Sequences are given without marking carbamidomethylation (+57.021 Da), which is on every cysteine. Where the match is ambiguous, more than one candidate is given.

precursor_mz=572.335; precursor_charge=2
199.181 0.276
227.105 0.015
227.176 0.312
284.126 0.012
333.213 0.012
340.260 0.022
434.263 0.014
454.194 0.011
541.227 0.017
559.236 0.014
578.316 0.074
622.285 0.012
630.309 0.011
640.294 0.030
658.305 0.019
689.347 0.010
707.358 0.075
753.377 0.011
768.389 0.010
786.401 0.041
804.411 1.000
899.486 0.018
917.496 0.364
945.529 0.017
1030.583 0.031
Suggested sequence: IILPEGSTSVK
Est. probability: 0.99
Elemental formula: C51H90N12O17
Bond coverage: 7 of 10
Observed mass: 1142.655 Da
Residues whose order the peaks leave open: G6-S7, S9-K11
Labelled peaks:
a2: 199.181
internal PE: 227.105
b2: 227.176
internal PEG: 284.126
y3: 333.213
b3: 340.260
y4: 434.263
internal PEGSTS: 559.236
y6: 578.316
y7-H2O: 689.347
y7: 707.358
y8-H2O: 786.401
y8: 804.411
y9-H2O: 899.486
y9: 917.496
y10: 1030.583

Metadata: Organisms in this study: Spodoptera frugiperda and Trichoplusia ni. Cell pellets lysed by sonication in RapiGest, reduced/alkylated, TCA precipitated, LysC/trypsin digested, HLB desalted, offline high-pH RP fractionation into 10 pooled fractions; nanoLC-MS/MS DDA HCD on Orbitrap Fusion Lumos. Sample conditions: strain: High Five; material: cells; extract: tryptic peptides, high pH reversed-phase prefractionated; method: MaxQuant Andromeda peak list, HCD FTMS. Enzymatic digestion was performed using trypsin. Fragment m/z values are singly charged equivalents where a charge could be assigned, and as recorded otherwise.